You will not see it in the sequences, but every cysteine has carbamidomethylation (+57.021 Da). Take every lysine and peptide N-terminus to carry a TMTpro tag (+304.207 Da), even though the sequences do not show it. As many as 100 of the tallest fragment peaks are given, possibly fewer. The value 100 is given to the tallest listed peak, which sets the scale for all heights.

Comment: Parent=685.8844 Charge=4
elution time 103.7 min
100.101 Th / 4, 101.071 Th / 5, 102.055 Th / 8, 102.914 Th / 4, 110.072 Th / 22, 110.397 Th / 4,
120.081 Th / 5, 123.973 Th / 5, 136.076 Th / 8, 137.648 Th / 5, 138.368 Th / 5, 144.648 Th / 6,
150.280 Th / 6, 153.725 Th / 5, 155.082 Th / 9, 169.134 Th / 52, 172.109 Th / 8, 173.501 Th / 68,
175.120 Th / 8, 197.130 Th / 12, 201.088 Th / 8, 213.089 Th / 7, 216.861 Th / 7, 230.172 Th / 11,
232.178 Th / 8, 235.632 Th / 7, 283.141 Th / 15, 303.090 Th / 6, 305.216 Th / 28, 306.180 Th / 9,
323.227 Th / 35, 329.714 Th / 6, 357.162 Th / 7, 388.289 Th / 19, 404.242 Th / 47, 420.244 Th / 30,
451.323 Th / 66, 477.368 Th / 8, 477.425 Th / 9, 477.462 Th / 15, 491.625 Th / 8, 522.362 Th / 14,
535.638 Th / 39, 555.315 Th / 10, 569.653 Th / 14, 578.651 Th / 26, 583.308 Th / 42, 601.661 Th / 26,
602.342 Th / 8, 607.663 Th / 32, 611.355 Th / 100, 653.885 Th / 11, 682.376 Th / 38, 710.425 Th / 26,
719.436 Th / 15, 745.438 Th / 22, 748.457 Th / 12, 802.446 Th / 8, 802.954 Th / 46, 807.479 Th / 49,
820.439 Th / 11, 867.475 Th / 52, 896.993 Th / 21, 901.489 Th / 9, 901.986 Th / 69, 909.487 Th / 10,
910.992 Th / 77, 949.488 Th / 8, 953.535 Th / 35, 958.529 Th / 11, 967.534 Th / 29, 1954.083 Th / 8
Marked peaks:
- 102.055: immonium E
- 169.134: int. PV-CO
- 197.130: int. PV
- 201.088: int. EA
- 305.216: intact tag
- 306.180: y2²⁺
- 357.162: int. PVC
- 404.242: y4²⁺
- 451.323: y1
- 535.638: b9³⁺
- 578.651: b10³⁺
- 607.663: b11³⁺
- 611.355: y2
- 710.425: y3
- 745.438: b8²⁺
- 802.954: b9²⁺
- 807.479: y4
- 867.475: b10²⁺
- 901.986: b11-H2O²⁺
- 910.992: b11²⁺
- 958.529: b12-H2O²⁺
- 967.534: b12²⁺
ID: KPRPSEADDESLPVCK - 99%
Formula: C100[13C]21H201N25[15N]6O37S
Theoretical neutral mass: 2739.5047 Da
Mass error: +1.4 ppm
Intensity explained: 55%
Bond coverage: 8 of 15
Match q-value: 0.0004
Protein: Ribonuclease P protein subunit p30 (Rpp30, O88796)
Protein positions: 247-262
Residues whose order the peaks leave open: K1-D8

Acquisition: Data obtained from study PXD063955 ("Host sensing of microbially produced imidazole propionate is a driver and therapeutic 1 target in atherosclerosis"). The sample analysed here came from Mus musculus. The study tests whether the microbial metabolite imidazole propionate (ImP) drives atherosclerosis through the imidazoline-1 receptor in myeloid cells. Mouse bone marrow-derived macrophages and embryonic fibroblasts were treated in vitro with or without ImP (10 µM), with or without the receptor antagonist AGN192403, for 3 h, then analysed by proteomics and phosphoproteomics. Digestion protease: trypsin. Instrument and fragmentation method: Orbitrap Fusion, HCD.